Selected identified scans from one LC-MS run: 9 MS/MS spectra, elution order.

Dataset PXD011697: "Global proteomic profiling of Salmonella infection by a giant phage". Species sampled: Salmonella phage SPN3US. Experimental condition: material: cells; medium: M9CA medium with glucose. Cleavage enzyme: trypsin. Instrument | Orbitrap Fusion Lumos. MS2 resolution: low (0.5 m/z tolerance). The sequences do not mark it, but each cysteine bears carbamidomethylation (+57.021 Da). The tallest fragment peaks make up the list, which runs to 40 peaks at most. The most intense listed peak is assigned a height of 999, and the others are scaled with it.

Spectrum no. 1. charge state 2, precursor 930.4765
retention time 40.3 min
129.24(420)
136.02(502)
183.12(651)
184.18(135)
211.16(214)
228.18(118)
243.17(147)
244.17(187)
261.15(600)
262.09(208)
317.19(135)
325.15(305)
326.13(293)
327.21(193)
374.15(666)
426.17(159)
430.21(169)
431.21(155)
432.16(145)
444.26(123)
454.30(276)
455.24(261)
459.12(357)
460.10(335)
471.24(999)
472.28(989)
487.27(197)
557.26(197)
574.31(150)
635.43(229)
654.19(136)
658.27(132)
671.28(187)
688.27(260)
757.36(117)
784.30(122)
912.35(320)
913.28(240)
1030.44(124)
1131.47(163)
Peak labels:
* 430.21 = y4
* 658.27 = y6
* 757.36 = y7
* 1030.44 = y10
* 1131.47 = y11
* 228.18 = b2
* 557.26 = b5
* 459.12 = b9 2+
* 211.16 = b2-NH3
Ranked matches:
- KVVTEGDTSSVVNNPTGR [near certain]
Cleavages seen: 8 of 17
Neutral mass: 1858.938 Da

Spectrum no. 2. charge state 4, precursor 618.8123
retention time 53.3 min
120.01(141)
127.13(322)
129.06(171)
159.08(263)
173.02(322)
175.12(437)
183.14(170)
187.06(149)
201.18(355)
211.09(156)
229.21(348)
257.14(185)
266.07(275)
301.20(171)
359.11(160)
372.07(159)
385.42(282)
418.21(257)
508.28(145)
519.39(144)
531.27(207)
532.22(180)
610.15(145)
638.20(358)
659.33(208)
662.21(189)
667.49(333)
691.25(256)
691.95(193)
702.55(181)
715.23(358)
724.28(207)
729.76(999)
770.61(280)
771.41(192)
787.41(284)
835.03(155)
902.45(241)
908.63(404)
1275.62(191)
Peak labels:
* 175.12 = y1
* 418.21 = y3
* 531.27 = y4
* 266.07 = y4 2+
* 659.33 = y5
* 787.41 = y6
* 902.45 = y7
* 1275.62 = y10
* 638.20 = y10 2+
* 702.55 = y11 2+
* 835.03 = y13 2+
* 908.63 = y14 2+
* 173.02 = b2
* 201.18 = b4 2+
* 508.28 = y8 2+ or y12-H2O 3+
* 729.76 = b13 2+ or y18 3+
* 120.01 = immonium F
Ranked matches:
- GDIDANAFQHKPYLDQQIKDR [near certain]
Cleavages seen: 12 of 20
Neutral mass: 2471.220 Da

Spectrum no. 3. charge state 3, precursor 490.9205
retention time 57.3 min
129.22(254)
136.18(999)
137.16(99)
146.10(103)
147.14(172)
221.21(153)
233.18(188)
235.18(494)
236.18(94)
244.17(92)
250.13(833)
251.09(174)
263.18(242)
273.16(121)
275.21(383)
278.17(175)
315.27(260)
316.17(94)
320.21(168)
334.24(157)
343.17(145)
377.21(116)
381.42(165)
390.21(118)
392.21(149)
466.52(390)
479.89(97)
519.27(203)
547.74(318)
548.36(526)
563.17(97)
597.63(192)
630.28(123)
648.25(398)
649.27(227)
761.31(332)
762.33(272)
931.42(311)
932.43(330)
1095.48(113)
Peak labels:
* 147.14 = y1
* 275.21 = y2
* 390.21 = y3
* 519.27 = y4
* 648.25 = y5
* 761.31 = y6
* 381.42 = y6 2+
* 931.42 = y8
* 466.52 = y8 2+
* 547.74 = y9 2+
* 597.63 = y10 2+
* 278.17 = b2
* 377.21 = b3
* 630.28 = y5-H2O
* 250.13 = a2
* 136.18 = immonium Y
Ranked matches:
- NYVYGLLEEDKK [near certain]
Cleavages seen: 9 of 11
Neutral mass: 1469.740 Da

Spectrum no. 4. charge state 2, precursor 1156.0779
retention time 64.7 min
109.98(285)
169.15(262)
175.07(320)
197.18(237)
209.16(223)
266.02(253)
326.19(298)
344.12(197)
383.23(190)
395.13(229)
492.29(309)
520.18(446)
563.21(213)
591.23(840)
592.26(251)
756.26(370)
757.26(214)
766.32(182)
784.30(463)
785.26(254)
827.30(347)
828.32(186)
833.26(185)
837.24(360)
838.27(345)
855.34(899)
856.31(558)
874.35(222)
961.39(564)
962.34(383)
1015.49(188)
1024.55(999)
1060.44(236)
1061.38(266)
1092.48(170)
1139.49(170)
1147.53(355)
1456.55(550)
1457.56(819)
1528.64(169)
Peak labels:
* 175.07 = y1
* 874.35 = y8
* 961.39 = y9
* 1060.44 = y10
* 1456.55 = y13
* 833.26 = y15 2+
* 784.30 = b7
* 855.34 = b8
* 344.12 = b3-H2O
* 766.32 = b7-H2O
* 837.24 = b8-H2O
* 109.98 = immonium H
* 785.26 = b7 isotope
* 856.31 = b8 isotope
* 962.34 = y9 isotope
Ranked matches:
- YTPVEGHAPWLVSGNASQLER [very likely]
Cleavages seen: 7 of 20
Neutral mass: 2310.141 Da

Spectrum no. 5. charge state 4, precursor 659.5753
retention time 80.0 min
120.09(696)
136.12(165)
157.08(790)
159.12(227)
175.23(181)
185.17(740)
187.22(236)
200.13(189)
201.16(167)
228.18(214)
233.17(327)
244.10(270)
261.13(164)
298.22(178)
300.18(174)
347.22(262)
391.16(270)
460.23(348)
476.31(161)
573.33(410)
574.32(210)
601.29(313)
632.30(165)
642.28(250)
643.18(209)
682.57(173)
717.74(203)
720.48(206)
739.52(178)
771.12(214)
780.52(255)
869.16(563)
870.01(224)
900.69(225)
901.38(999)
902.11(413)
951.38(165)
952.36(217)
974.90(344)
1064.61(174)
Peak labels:
* 175.23 = y1
* 347.22 = y3
* 460.23 = y4
* 573.33 = y5
* 720.48 = y12 2+
* 771.12 = y13 2+
* 901.38 = y15 2+
* 601.29 = y15 3+
* 974.90 = y16 2+
* 185.17 = b2
* 298.22 = b3
* 228.18 = y2-H2O
* 157.08 = a2 or y1-H2O
* 120.09 = immonium F
* 136.12 = immonium Y
Ranked matches:
- LALFDQFPYTHHM[Oxidation]ECGVLLTAR [very likely]
Cleavages seen: 10 of 21
Neutral mass: 2634.272 Da

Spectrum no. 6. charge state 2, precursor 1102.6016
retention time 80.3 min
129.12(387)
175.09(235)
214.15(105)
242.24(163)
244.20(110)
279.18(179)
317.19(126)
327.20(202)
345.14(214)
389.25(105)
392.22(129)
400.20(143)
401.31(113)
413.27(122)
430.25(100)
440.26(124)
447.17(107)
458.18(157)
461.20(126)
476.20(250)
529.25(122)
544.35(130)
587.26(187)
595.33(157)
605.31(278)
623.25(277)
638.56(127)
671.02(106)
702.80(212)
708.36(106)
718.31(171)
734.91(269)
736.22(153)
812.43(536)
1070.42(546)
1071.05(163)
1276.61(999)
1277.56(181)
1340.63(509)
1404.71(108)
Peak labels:
* 175.09 = y1
* 529.25 = y4
* 812.43 = y7
* 1340.63 = y12
* 671.02 = y12 2+
* 734.91 = y13 2+
* 345.14 = b4
* 476.20 = b5
* 623.25 = b6
* 736.22 = b7
* 214.15 = b3-H2O
* 327.20 = b4-H2O
* 458.18 = b5-H2O
* 605.31 = b6-H2O
* 718.31 = b7-H2O
* 1276.61 = b12-NH3
* 317.19 = a4
* 595.33 = a6
* 708.36 = a7
* 1277.56 = b12-NH3 isotope
Ranked matches:
- GSSLMFLKPGM[Oxidation]QVPVSQLIR [very likely]
Cleavages seen: 8 of 19
Neutral mass: 2203.189 Da

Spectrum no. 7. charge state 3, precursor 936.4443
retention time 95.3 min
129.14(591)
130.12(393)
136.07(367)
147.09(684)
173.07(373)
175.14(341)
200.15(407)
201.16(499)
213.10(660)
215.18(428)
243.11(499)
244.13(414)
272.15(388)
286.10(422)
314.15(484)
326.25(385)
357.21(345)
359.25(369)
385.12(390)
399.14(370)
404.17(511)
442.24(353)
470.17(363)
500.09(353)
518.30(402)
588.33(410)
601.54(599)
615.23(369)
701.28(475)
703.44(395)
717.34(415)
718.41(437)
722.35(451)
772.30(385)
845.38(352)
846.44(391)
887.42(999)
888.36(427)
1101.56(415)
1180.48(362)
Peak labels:
* 147.09 = y1
* 588.33 = y5
* 772.30 = y7
* 887.42 = y8
* 1101.56 = y10
* 272.15 = b2
* 385.12 = b3
* 500.09 = b4
* 615.23 = b5
* 357.21 = a3
* 701.28 = y13 2+ or y6
* 888.36 = y8 isotope
Ranked matches:
- [Gln->pyro-Glu]-QCIDDAAAHLSAVAQGDDVDAIEQAIK [very likely]
Cleavages seen: 9 of 26
Neutral mass: 2806.311 Da

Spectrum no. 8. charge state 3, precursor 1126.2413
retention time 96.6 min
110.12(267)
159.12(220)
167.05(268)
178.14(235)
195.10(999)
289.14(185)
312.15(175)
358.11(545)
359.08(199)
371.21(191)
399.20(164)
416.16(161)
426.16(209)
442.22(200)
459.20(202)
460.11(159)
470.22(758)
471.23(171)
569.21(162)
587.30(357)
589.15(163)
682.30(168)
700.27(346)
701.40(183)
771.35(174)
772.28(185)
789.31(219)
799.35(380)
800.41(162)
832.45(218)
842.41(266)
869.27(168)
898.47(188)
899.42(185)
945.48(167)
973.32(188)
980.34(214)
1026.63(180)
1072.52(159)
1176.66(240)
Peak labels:
* 371.21 = y3
* 470.22 = y4
* 771.35 = y7
* 842.41 = y8
* 973.32 = y9
* 1072.52 = y10
* 195.10 = b2
* 358.11 = b3
* 459.20 = b4
* 587.30 = b5
* 700.27 = b6
* 898.47 = b8
* 1026.63 = b9
* 569.21 = b5-H2O
* 682.30 = b6-H2O
* 167.05 = a2
* 799.35 = b7 or y15 2+
* 110.12 = immonium H
* 159.12 = immonium W
* 471.23 = y4 isotope
* 701.40 = b6 isotope
Ranked matches:
- GHYTQLVVQPLGWYHDPLTVVMAGEDVPVR [very likely]
Cleavages seen: 13 of 29
Neutral mass: 3375.702 Da

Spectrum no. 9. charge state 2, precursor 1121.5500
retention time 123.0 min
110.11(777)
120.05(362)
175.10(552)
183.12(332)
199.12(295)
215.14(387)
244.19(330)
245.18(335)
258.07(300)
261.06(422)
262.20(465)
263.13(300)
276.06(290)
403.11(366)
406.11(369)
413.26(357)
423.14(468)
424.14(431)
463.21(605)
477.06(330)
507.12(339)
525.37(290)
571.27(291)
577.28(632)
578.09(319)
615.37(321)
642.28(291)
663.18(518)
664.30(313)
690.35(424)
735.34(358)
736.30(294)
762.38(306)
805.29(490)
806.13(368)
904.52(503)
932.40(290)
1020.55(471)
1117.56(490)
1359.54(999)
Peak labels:
* 175.10 = y1
* 262.20 = y2
* 735.34 = y6
* 1020.55 = y9
* 1359.54 = y12
* 261.06 = b2
* 736.30 = b7
* 477.06 = b4-H2O
* 120.05 = immonium F
Ranked matches:
- MEFSAGLM[Oxidation]PLETALTQMLSR [very likely]
Cleavages seen: 7 of 19
Neutral mass: 2241.085 Da